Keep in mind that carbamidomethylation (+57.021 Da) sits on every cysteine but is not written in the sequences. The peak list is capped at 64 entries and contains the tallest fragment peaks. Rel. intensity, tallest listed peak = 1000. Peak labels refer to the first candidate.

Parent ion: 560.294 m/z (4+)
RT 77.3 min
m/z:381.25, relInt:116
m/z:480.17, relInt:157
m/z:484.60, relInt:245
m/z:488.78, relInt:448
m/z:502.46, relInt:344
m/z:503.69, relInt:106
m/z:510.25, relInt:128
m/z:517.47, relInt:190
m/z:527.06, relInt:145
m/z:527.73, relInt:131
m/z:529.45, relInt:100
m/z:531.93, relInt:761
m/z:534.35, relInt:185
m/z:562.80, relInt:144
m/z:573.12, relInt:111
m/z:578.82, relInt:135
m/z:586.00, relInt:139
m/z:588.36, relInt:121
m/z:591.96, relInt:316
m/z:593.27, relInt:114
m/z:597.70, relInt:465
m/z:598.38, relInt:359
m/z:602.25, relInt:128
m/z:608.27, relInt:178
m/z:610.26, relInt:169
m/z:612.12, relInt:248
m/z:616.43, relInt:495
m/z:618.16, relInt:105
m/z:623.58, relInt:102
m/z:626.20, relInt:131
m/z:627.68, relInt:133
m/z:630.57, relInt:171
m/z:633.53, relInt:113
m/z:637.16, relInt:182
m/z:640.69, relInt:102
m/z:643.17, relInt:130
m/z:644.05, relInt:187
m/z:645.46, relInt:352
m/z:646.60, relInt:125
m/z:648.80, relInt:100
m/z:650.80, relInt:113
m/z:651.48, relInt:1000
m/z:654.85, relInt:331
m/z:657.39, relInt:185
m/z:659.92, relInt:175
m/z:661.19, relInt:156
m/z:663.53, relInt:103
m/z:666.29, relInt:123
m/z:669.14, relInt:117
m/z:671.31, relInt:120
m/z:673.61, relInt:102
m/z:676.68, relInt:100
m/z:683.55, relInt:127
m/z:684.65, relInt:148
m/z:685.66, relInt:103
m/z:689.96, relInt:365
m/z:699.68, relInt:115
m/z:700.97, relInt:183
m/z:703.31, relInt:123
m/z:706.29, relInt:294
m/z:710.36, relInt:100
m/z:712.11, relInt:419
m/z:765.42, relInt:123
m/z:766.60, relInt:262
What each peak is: 597.70 -> y17 3+, 712.11 -> b20 3+, 766.60 -> y14 2+, 480.17 -> y4
Peptide: DGDCGTTLKRGAEGVLKFVKS, 99%
PTMs: only the fixed ones
Calculated monoisotopic mass: 2237.1474 Da
Matched intensity: 10%
Source protein: Dihydroxyacetone kinase 1 (dak1, O13902)
Residues: 413-433
Neutral mass: 2237.147 Da
Residues the ladder does not order: D1-C4, G5-T7, L8-K17, F18-K20

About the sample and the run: Organism of origin: Schizosaccharomyces pombe OY26. Enzymatic digestion was performed using Asp-N. These are CID spectra acquired on LTQ Orbitrap Elite. Low-resolution MS/MS; allow 0.5 m/z on fragment masses.